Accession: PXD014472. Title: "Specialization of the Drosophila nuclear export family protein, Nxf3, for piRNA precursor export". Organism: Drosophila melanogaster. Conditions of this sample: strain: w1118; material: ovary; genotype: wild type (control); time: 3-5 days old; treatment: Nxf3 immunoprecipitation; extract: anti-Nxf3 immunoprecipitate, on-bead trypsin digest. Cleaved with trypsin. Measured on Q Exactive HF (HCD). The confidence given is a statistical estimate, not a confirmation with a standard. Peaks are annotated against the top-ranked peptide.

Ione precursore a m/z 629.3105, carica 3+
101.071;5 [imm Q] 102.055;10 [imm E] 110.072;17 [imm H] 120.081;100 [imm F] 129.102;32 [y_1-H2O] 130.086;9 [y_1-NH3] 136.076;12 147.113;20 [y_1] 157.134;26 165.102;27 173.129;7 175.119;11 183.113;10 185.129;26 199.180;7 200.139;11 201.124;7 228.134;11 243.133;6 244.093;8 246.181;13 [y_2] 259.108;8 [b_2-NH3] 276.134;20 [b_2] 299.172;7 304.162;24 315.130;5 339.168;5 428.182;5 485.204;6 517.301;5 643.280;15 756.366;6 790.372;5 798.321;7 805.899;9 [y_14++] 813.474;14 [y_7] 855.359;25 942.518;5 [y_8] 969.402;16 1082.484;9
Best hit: FQVDSETHEPLEVEVK, fairly confident
Mods: none | Calculated monoisotopic mass: 1884.9105 Da | Precursor error: -0.5 ppm | Cleavages seen: 5 of 15 | Order not shown by the fragments: F1-Q2, V3-H8, P10-E14